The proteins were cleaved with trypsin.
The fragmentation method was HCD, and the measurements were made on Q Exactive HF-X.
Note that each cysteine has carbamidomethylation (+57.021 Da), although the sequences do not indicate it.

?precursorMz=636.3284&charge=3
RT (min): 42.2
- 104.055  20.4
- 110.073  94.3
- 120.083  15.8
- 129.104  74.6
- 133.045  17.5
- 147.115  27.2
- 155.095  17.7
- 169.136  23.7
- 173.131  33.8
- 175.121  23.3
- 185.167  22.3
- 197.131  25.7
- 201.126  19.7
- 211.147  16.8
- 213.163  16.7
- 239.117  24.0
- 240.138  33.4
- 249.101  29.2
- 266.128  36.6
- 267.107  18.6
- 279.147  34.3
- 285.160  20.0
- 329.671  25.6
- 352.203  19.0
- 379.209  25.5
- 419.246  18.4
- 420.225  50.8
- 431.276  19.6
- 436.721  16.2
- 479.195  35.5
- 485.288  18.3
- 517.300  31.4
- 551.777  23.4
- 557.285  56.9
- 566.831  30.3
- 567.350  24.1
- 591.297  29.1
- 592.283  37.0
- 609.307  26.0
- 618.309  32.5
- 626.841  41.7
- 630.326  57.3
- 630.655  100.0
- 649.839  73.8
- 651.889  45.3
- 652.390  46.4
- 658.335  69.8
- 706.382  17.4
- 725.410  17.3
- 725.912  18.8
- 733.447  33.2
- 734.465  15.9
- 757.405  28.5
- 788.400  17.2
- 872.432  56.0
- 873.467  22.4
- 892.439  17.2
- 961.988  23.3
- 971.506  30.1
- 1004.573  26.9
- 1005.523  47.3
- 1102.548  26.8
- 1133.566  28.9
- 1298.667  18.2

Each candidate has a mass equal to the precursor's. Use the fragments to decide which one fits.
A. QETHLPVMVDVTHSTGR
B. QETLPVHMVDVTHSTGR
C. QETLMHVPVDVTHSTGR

Answer: A
Matching b and y ions: 16 for A, 12 for B and 10 for C.

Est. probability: 99%
Fragment matches:
M immonium	104.055
H immonium	110.073
int. PV-CO	169.136
int. VT-CO	173.131
y1	175.121
int. PV	197.131
int. VT	201.126
int. LP	211.147
int. TH	239.117
y5++	279.147
y6++	329.671
int. THL	352.203
y7++	379.209
y4	420.225
y8++	436.721
b4-NH3	479.195
y10++	551.777
y5	557.285
b5-H2O	591.297
b5-NH3	592.283
b5	609.307
precursor-H2O+++	630.326
precursor-NH3+++	630.655
y12++	649.839
y6	658.335
y13++	706.382
y7	757.405
b7-NH3	788.400
y8	872.432
y9	971.506
y10	1102.548
y12	1298.667